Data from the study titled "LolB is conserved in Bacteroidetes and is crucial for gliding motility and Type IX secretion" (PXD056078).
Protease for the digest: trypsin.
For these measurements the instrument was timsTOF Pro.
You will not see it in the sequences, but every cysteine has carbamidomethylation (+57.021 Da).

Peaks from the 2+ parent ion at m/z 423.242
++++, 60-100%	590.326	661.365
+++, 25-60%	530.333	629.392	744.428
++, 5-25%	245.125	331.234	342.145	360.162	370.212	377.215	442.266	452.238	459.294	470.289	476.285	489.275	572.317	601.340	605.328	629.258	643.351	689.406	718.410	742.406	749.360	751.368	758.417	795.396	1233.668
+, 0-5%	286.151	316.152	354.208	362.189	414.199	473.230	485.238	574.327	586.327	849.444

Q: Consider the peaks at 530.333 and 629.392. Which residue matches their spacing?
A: Peak-to-peak difference 99.059; matches valine (V), residue mass 99.068.

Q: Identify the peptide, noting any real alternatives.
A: TDVAQALK
Assignment confidence: 99%

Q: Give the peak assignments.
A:
- y(5), 530.333
- y(6), 629.392
- y(7), 744.428
- y(3), 331.234
- y(4), 459.294
- y(4)-NH3, 442.266
- int VAQA, 370.212
- int DVAQ, 414.199
- b(3), 316.152

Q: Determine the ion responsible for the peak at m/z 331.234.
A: m/z: 331.234 | Ion: y(3) | Description: the last 3 residues (ALK), charge 1+

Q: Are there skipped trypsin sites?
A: None present.

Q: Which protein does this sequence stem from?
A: VWFA domain-containing protein (SAMN05444388_10998, A0A1M5S2Z8), residues 159 to 166; the same sequence is also encoded elsewhere (other genes: 1).